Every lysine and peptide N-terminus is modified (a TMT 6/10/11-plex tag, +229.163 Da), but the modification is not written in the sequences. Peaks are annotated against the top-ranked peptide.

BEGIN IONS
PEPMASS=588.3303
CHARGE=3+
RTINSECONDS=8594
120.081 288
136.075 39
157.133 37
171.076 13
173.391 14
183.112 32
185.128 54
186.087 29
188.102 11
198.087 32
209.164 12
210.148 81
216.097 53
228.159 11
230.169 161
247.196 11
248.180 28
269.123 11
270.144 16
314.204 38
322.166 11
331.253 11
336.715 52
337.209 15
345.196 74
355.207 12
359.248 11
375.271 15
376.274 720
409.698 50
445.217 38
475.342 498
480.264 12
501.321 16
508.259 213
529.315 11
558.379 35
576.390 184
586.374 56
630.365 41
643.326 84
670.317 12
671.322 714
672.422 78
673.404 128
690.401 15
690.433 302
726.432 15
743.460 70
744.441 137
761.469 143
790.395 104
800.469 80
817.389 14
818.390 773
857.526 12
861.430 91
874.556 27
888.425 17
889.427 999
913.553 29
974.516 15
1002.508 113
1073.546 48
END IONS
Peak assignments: y1 +K 376.27; y2 +V 475.34; y3 +T 576.39; y4 +N 690.43; y5 +A 761.47; y6 +L 874.56; b1 +D 345.20; b2 +Y 508.26; b3 +Y 671.32; b4 +F 818.39; b5 +A 889.43; b6 +L 1002.51; b7 +A 1073.55; y1-NH3 359.25; y3-H2O 558.38; y4-H2O 672.42; y4-NH3 673.40; y4-H2O(2+) 336.72; y4-NH3(2+) 337.21; y5-H2O 743.46; y5-NH3 744.44; y6-NH3 857.53; a2 480.26; a3 643.33; a4 790.40; a5 861.43; a6 974.52; internal AL-CO 157.13; internal AL 185.13; internal AN 186.09; internal NT-CO 188.10; internal NT-H2O 198.09; internal NT 216.10; immonium F 120.08; immonium Y 136.08; cleaved tag 230.17
Interpretation: DYYFALANTVK [almost certain]
Mods: only the fixed ones
Calculated monoisotopic mass: 1761.9707 Da
Error: -0.9 ppm
Cleavages seen: 10 of 10
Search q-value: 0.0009
Neutral mass: 1761.969 Da
Order taken from the database: none

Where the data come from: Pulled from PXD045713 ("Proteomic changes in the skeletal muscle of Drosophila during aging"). The sample material stems from Drosophila melanogaster. The sample was digested using trypsin. The instrument was Orbitrap Fusion, and the fragmentation method was HCD.